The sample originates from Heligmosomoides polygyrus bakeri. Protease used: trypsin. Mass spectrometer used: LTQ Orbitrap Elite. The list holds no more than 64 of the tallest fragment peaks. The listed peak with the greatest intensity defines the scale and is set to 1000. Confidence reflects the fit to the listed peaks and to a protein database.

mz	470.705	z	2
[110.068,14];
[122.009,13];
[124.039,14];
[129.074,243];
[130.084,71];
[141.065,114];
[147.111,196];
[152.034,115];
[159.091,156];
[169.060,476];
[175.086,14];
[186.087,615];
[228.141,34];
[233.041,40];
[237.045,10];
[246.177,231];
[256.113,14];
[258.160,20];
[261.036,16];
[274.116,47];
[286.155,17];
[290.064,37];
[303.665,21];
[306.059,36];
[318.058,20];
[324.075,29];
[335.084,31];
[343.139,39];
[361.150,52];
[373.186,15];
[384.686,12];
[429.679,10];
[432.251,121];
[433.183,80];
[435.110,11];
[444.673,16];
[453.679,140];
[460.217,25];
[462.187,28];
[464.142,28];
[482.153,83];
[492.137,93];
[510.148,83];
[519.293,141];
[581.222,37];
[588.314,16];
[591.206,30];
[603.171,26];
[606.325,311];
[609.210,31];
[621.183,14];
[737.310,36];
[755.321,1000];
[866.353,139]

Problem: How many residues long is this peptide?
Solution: 8 residues in total.

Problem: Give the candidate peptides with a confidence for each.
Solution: GQC(+45.99)SSWVK
P(correct): 98%
Alternative assignments: n/a

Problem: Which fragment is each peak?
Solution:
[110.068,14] ?;
[122.009,13] ?;
[124.039,14] ?;
[129.074,243] ?;
[130.084,71] y1-NH3;
[141.065,114] ?;
[147.111,196] y1;
[152.034,115] ?;
[159.091,156] imm W;
[169.060,476] b2-NH3;
[175.086,14] ?;
[186.087,615] b2;
[228.141,34] ?;
[233.041,40] ?;
[237.045,10] ?;
[246.177,231] y2;
[256.113,14] ?;
[258.160,20] internal-WV-CO;
[261.036,16] ?;
[274.116,47] internal-SW;
[286.155,17] internal-WV;
[290.064,37] ?;
[303.665,21] y5^2;
[306.059,36] ?;
[318.058,20] b3-NH3;
[324.075,29] ?;
[335.084,31] b3;
[343.139,39] internal-SSW-H2O;
[361.150,52] internal-SSW;
[373.186,15] internal-SWV;
[384.686,12] ?;
[429.679,10] ?;
[432.251,121] ?;
[433.183,80] y7-H2O^2;
[435.110,11] ?;
[444.673,16] ?;
[453.679,140] ?;
[460.217,25] internal-SSWV;
[462.187,28] precursor-NH3^2;
[464.142,28] ?;
[482.153,83] ?;
[492.137,93] ?;
[510.148,83] internal-C(+45.99)SSW;
[519.293,141] y4;
[581.222,37] ?;
[588.314,16] y5-H2O;
[591.206,30] ?;
[603.171,26] ?;
[606.325,311] y5;
[609.210,31] ?;
[621.183,14] ?;
[737.310,36] y6-H2O;
[755.321,1000] y6;
[866.353,139] y7-NH3